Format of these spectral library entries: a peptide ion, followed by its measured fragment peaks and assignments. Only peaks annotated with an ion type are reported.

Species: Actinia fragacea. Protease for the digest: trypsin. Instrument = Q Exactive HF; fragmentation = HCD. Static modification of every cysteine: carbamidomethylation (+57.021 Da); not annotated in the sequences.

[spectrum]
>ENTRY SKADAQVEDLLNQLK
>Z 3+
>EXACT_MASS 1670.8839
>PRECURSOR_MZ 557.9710
mass;RA;annotation
101.072;24;immonium Q
102.056;51;immonium E
129.103;50;y1-H2O
130.087;17;y1-NH3
147.113;32;y1
201.124;35;int(VE-CO)
216.135;16;b2
217.082;15;int(ED-CO)
227.066;14;int(ED-H2O)
228.135;14;int(QV)
229.119;28;int(VE)
243.109;25;int(NQ)
245.077;16;int(ED)
260.197;24;y2
301.151;26;b6++
356.193;34;int(LNQ)
371.228;17;y3-NH3
388.255;15;y3
402.199;21;b4
473.237;25;b5
485.272;19;y4-NH3
502.299;81;y4
584.264;23;b6-NH3
601.294;86;b6
615.383;100;y5
700.362;39;b7
728.466;34;y6
843.493;75;y7
944.431;37;b9
954.528;17;y8-H2O
972.535;44;y8
Probability correct: 0.99

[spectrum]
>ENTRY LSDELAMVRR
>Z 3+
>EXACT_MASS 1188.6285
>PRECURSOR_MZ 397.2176
mass;RA;annotation
102.056;7;immonium E
104.053;12;immonium M
112.087;7;immonium R-NH3
173.129;30;a2
175.119;42;y1
201.124;12;b2
203.067;13;int(SD)
245.078;9;int(DE)
332.109;13;int(SDE)
373.228;18;y6++
428.745;8;y7-H2O++
437.751;45;y7++
495.263;39;y8++
538.780;100;y9++
544.306;11;y4-NH3
615.339;17;y5-NH3
632.364;9;y5
Probability correct: 0.99

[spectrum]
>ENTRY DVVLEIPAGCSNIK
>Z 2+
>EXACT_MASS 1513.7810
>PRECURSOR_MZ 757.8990
mass;RA;annotation
129.103;9;y1-H2O
147.113;5;y1
185.165;7;int(VL-CO)
187.108;13;a2
213.160;9;int(VL)
215.103;35;b2
215.139;6;int(LE-CO)
243.134;12;int(LE)
314.171;37;b3
342.202;11;int(VLE)
427.256;17;b4
556.298;17;b5
587.223;6;int(PAGCSN)
678.323;8;y6
846.414;100;y8
959.498;19;y9
1088.541;12;y10
1201.622;8;y11
Probability correct: 0.99

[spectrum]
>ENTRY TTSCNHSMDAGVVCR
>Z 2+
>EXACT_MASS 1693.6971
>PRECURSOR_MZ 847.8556
mass;RA;annotation
110.072;11;immonium H
175.119;21;y1
203.103;9;b2
318.123;13;y2-NH3
335.149;12;y2
434.219;24;y3
566.257;19;y10++
590.309;19;y5
623.277;11;y11++
661.345;67;y6
673.270;13;a6
701.267;19;b6
703.296;16;y12++
737.803;9;y13-H2O++
738.297;13;y13-NH3++
746.808;38;y13++
776.371;26;y7
788.308;11;b7
797.330;14;y14++
838.853;33;precursor-H2O++
839.346;60;precursor-NH3++
907.413;36;y8
994.445;100;y9
1034.366;18;b9
1131.509;39;y10
1245.551;15;y11
1261.488;11;b12
Probability correct: 0.99

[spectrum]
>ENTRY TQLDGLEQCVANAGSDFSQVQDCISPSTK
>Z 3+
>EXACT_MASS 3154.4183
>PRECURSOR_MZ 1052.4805
mass;RA;annotation
101.072;8;immonium Q
120.081;16;immonium F
147.113;7;y1
186.088;10;int(AN)
216.098;10;int(SQ)
230.114;37;b2
248.161;13;y2
335.193;11;y3
343.198;8;b3
414.235;7;y4-H2O
432.246;100;y4
443.225;11;int(SQVQ)
458.225;8;b4
501.267;6;y5-H2O
519.278;72;y5
628.330;10;b6
632.361;9;y6
757.373;11;b7
792.395;15;y7
885.433;8;b8
907.419;31;y8
1017.469;6;y9-H2O
1018.454;16;y9-NH3
1035.477;46;y9
1045.462;10;b9
1134.545;33;y10
1144.533;8;b10
1215.563;7;b11
1245.573;7;y11-NH3
1262.599;10;y11
1349.634;24;y12
1400.646;8;b13
1755.776;6;y16
Probability correct: 0.99